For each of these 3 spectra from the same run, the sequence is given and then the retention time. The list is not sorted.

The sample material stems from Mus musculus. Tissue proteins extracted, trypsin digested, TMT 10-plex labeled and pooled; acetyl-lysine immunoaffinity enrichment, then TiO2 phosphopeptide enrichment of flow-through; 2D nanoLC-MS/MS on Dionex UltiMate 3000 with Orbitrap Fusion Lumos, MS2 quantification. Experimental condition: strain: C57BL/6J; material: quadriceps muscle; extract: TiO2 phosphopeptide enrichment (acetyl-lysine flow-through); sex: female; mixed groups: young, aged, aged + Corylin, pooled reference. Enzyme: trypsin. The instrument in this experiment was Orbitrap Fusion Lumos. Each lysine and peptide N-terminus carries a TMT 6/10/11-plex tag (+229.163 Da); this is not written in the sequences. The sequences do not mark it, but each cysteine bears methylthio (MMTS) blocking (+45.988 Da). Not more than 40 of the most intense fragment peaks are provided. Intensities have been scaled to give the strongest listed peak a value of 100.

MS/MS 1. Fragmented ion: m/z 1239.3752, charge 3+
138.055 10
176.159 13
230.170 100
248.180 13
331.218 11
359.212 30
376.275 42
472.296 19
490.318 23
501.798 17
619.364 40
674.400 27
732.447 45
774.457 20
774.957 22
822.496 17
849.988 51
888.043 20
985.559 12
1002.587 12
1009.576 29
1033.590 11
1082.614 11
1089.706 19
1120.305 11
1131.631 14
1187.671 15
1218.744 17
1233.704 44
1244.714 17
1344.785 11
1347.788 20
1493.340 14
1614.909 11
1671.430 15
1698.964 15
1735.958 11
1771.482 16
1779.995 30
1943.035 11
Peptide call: ELFLKEEISLLEDLNQVIENRLENK
Match confidence: 0.98
Fragment assignments:
mz,ion
230.170,cleaved tag
331.218,a(1)+
359.212,b(1)+
376.275,y(1)+
472.296,b(2)+
490.318,y(2)+
501.798,y(6)++
619.364,b(3)+
674.400,b(7)++
732.447,b(4)+
774.457,b(9)++
774.957,b(9)++ iso1
849.988,y(12)++
985.559,y(6)-NH3+
1002.587,y(6)+
1009.576,b(13)++
1089.706,b(5)+
1131.631,y(7)+
1218.744,b(6)+
1233.704,precursor-NH3+++
1244.714,y(8)+
1347.788,b(7)+
1698.964,y(12)+
1943.035,y(14)+
RT: 87.0 min

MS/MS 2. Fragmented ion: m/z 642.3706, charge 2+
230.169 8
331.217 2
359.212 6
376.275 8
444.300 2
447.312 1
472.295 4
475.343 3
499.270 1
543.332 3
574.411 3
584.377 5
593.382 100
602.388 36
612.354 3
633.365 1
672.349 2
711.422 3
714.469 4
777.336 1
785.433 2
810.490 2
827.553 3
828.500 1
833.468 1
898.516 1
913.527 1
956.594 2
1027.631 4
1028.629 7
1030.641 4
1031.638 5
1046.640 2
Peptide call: EIAS[Phospho]VVK
Match confidence: 0.99
Fragment assignments:
mz,ion
230.169,cleaved tag
331.217,a(1)+
359.212,b(1)+
376.275,y(1)+
444.300,a(2)+
472.295,b(2)+
475.343,y(2)+
543.332,b(3)+
574.411,y(3)+
593.382,precursor-H3PO4++
612.354,b(4)-H3PO4+
633.365,precursor-H2O++
711.422,b(5)-H3PO4+
714.469,y(5)-H3PO4+
810.490,b(6)-H3PO4+
827.553,y(6)-H3PO4+
RT: 45.4 min

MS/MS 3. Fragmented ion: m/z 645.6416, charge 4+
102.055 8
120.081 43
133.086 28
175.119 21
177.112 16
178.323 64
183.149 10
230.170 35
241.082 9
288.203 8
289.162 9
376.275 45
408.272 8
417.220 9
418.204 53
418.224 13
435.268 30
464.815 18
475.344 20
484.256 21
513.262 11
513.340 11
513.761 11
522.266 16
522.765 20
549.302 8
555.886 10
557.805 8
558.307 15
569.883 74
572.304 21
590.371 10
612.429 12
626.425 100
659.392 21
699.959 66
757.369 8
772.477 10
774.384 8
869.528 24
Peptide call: VKELPLIFITPLS[Phospho]DVK
Match confidence: 0.99
Fragment assignments:
mz,ion
102.055,E immonium
120.081,F immonium
230.170,cleaved tag
376.275,y(1)+
408.272,b(3)++
435.268,y(6)-H3PO4++
464.815,b(4)++
475.344,y(2)+
484.256,y(6)++
513.340,b(5)++
569.883,b(6)++
590.371,y(3)+
626.425,b(7)++
659.392,y(4)-H3PO4+
699.959,b(8)++
757.369,y(4)+
772.477,y(5)-H3PO4+
869.528,y(6)-H3PO4+
RT: 82.2 min